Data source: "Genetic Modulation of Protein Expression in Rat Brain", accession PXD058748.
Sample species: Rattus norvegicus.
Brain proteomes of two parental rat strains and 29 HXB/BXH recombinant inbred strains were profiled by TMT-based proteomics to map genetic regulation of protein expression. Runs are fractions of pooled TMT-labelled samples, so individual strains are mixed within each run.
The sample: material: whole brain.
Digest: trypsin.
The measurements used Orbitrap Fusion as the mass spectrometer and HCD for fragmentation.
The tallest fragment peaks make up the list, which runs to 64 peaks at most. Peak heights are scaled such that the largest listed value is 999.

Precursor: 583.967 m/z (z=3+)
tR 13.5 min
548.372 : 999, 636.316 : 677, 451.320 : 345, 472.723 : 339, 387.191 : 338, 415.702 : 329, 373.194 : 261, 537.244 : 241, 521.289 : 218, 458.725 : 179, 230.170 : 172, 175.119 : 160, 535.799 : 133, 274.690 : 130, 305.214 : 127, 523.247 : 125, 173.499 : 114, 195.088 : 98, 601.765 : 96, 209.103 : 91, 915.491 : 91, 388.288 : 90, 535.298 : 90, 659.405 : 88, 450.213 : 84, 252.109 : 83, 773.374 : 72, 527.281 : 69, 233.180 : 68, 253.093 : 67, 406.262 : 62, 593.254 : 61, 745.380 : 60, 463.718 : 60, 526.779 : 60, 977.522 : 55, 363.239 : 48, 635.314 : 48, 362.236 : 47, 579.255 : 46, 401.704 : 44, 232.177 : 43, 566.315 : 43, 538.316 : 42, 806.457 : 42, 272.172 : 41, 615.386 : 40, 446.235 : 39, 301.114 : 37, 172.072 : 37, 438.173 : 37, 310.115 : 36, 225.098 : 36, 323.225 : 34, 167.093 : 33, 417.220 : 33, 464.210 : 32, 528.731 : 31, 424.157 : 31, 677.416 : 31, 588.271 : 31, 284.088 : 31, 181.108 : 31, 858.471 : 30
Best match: [TMTpro]-TDDHGNEEPK[TMTpro] (prob. 99%)
Modifications: a TMTpro tag on the N-terminus and a TMTpro tag on K10
Molecular formula: C61[13C]14H118N16[15N]4O27
Calculated monoisotopic mass: 1748.8826 Da
Intensity explained: 66%
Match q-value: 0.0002
Source protein: Zinc finger protein 281 (Zfp281, A0ABK0M8Q5)
Location: 198-207
Order taken from the database: none
Fragment ions: 167.09 (internal HG-CO), 172.07 (internal GN), 195.09 (internal HG), 225.10 (internal DH-CO), 253.09 (internal DH), 274.69 (y2++), 301.11 (internal GNE), 305.21 (tag ion), 310.12 (internal DHG), 387.19 (b4++), 406.26 (b1), 415.70 (b5++), 424.16 (internal DHGN), 438.17 (internal HGNE), 451.32 (y1), 463.72 (b6-H2O++), 464.21 (b6-NH3++), 472.72 (b6++), 521.29 (b2), 528.73 (b7-NH3++), 537.24 (b7++), 548.37 (y2), 593.25 (b8-NH3++), 601.77 (b8++), 636.32 (b3), 659.41 (y3-H2O), 677.42 (y3), 745.38 (a4), 773.37 (b4), 806.46 (y4), 977.52 (y6)